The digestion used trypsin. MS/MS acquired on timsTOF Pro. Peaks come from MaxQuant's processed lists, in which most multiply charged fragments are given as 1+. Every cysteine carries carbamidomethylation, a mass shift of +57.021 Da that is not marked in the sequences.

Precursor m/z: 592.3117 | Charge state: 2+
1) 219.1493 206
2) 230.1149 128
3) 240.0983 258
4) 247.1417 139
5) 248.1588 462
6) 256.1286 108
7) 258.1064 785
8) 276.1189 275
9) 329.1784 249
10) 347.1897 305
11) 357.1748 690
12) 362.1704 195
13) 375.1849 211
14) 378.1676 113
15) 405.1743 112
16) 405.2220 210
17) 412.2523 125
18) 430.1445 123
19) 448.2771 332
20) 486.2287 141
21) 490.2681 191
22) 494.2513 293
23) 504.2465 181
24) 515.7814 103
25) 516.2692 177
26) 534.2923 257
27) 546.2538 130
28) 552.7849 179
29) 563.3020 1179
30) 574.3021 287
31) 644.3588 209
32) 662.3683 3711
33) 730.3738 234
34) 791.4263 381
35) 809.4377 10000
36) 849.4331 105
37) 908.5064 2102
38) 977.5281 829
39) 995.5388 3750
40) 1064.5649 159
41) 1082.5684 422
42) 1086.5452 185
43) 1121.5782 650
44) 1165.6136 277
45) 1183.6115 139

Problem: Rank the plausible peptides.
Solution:
* TSSVFVDSLTK | 0.99

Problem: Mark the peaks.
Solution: 248.1588 is y2, 448.2771 is y4, 563.3020 is y5, 662.3683 is y6, 809.4377 is y7, 405.2220 is y7++, 908.5064 is y8, 995.5388 is y9, 1082.5684 is y10, 276.1189 is b3, 375.1849 is b4, 644.3588 is y6-H2O, 791.4263 is y7-H2O, 977.5281 is y9-H2O, 1064.5649 is y10-H2O, 258.1064 is b3-H2O, 357.1748 is b4-H2O, 504.2465 is b5-H2O, 347.1897 is a4, 1183.6115 is precursor, 219.1493 is int(VF-CO), 247.1417 is int(VF), 362.1704 is int(FVD)

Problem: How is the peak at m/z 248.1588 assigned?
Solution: What appears at m/z 248.1588 is y2, namely the last 2 residues (TK), charge 1+.

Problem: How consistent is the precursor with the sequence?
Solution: From the calculated m/z, 592.3139, an error of -3.7 ppm follows.